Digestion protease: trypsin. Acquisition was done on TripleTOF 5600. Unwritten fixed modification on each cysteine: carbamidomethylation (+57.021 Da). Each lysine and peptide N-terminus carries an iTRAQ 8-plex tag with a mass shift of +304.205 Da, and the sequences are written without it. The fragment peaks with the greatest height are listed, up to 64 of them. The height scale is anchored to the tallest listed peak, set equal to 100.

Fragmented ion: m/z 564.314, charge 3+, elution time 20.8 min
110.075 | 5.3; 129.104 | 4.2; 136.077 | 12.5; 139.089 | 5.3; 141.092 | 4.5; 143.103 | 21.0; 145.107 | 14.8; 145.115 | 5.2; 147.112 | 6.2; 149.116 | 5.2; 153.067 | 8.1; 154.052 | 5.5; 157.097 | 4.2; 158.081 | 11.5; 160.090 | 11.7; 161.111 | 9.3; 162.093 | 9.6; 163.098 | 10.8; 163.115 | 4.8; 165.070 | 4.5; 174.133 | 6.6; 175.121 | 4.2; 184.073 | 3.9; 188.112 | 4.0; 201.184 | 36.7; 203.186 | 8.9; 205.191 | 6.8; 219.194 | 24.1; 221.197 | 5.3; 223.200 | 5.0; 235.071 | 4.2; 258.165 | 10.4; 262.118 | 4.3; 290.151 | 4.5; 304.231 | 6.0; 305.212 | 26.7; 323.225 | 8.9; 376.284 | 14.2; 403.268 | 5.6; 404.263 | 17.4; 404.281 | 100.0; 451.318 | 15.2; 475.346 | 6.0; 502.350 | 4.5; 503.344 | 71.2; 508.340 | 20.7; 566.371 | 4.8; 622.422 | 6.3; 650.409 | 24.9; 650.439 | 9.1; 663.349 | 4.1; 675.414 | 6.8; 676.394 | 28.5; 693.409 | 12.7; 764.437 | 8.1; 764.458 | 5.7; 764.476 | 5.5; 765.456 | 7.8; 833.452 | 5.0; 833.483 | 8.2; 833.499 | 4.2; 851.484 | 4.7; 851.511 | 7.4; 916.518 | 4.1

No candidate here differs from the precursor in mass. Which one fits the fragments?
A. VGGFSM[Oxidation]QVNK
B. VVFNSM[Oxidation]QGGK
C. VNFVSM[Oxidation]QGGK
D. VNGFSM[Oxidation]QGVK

Answer: B

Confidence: 99%
Labelled peaks:
451.318  y1
508.340  y2
693.409  y4
404.281  b1
503.344  b2
650.409  b3
764.458  b4
851.484  b5
676.394  y4-NH3
833.483  b5-H2O
376.284  a1
475.346  a2
622.422  a3
235.071  int SM[Oxidation]
262.118  int FN
305.212  intact tag